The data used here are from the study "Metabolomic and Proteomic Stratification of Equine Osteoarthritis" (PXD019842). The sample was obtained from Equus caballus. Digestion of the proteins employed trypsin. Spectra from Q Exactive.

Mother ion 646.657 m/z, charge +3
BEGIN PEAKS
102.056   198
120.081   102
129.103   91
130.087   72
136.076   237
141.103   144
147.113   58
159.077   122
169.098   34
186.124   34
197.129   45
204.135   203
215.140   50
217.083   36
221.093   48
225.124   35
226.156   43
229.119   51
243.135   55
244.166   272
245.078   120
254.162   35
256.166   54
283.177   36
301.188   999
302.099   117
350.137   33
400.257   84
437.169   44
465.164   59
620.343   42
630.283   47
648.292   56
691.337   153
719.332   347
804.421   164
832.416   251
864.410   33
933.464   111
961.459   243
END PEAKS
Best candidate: unassigned